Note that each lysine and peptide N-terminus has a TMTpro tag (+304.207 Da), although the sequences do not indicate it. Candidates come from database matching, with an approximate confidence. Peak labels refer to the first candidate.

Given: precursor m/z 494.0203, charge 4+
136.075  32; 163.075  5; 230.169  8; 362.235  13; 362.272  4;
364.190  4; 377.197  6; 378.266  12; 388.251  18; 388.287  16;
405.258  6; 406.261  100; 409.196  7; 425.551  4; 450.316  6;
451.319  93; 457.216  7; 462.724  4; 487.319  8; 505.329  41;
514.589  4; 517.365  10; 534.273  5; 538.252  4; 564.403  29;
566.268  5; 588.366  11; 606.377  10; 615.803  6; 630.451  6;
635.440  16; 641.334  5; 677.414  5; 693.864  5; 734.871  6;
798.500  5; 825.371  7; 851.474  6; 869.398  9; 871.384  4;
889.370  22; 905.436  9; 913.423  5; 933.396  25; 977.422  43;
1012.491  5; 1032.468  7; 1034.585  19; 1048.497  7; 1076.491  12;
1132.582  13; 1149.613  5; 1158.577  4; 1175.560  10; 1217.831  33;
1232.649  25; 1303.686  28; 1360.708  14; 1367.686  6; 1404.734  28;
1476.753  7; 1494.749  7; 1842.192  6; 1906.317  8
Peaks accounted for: 451.319 = y1; 564.403 = y2; 635.440 = y3; 798.500 = y4; 1149.613 = y7; 1367.686 = y9; 734.871 = y10++; 406.261 = b1; 505.329 = b2; 606.377 = b3; 677.414 = b4; 977.422 = b6; 1076.491 = b7; 1175.560 = b8; 1132.582 = y7-NH3; 1232.649 = y8-CH4SO; 1303.686 = y9-CH4SO; 1404.734 = y10-CH4SO; 487.319 = b2-H2O; 588.366 = b3-H2O; 913.423 = b6-CH4SO; 1012.491 = b7-CH4SO; 378.266 = a1; 1048.497 = a7; 136.075 = imm. Y
Peptide matches: {"TVTAM[+15.9949]DVVYALK + a calcium ion in place of two protons (+37.947 Da) (site open)": "90%"}
Measured neutral mass: 1972.052 Da

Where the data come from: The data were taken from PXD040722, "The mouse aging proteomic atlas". The sample was sourced from Mus musculus. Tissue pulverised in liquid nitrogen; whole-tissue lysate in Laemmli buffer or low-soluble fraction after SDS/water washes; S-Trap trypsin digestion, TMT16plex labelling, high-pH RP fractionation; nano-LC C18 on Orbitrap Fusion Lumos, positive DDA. Experimental condition: strain: C57BL/6J; genotype: wild type; mixed in run: ages 6, 15, 24 and 30 months. Enzymatic digestion was performed using trypsin. Data were collected on Orbitrap Fusion Lumos.